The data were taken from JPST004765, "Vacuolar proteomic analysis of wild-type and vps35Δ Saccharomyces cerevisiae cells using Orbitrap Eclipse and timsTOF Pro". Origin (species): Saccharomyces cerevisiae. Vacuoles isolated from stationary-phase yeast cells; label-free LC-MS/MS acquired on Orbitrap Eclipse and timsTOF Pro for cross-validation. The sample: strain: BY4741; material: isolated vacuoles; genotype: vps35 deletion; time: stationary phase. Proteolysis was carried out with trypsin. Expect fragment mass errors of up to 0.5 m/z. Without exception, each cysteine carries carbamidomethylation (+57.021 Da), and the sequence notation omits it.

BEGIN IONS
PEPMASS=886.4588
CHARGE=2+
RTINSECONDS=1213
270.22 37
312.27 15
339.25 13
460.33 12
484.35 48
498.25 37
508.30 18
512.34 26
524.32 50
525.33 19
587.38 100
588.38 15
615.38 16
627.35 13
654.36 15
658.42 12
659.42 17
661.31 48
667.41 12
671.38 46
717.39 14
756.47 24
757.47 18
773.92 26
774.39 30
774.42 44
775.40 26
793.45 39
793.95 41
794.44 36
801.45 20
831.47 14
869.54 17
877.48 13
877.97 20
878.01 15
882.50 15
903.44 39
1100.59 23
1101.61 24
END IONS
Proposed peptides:
  VAVLTSNALEIYCYR | 99%
Modifications: only the fixed ones
Molecular formula: C79H126N20O24S
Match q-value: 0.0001
Measured neutral mass: 1770.903 Da
Order not shown by the fragments: V1-A2, L4-T5, S6-A8, C13-R15
Identified fragments: {"661.31": "y4", "484.35": "b5", "774.42": "y5", "903.44": "y6", "498.25": "y3", "270.22": "b3", "775.40": "y5 iso1", "756.47": "b8", "801.45": "y13++", "869.54": "b9", "877.48": "precursor-H2O++", "667.41": "b7-H2O"}